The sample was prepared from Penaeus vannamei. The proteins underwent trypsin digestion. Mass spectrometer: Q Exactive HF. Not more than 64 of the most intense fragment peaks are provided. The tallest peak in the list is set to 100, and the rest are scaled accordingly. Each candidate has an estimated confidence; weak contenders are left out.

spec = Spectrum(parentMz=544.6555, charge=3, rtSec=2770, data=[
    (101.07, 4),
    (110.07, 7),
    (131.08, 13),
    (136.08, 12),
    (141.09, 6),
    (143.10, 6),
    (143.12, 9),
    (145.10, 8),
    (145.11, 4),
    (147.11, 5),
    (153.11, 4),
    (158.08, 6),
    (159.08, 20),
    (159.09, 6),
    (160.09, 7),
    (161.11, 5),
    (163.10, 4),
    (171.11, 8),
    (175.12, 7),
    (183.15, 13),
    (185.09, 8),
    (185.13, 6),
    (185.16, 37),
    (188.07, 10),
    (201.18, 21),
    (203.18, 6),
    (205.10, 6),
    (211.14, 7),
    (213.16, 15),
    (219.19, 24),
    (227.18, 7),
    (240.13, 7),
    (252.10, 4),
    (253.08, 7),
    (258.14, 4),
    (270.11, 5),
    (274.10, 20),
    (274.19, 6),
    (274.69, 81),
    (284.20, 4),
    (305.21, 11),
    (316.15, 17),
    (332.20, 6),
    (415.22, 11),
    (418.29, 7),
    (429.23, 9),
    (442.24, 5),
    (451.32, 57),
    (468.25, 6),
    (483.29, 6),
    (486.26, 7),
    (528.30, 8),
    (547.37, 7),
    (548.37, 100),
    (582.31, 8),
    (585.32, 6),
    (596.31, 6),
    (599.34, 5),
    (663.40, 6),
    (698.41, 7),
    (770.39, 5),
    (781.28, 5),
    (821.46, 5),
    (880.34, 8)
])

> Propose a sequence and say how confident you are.
LVSDLLGISADPK(itraq8) - secure

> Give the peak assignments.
{"131.08": "int SA-CO", "143.12": "int LG-CO", "159.08": "int SA", "171.11": "int LG", "185.16": "a2", "213.16": "b2", "227.18": "int LL", "240.13": "int GIS-H2O", "258.14": "int GIS", "274.10": "int SAD", "274.69": "y2²⁺", "284.20": "int LLG", "305.21": "tag ion", "316.15": "int SDL", "332.20": "y3²⁺", "415.22": "b4", "429.23": "int SDLL", "451.32": "y1", "528.30": "b5", "548.37": "y2", "663.40": "y3", "698.41": "b7", "821.46": "y5"}

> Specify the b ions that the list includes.
b2, b4, b5 and b7.

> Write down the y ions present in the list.
y1, y2, y3 and y5.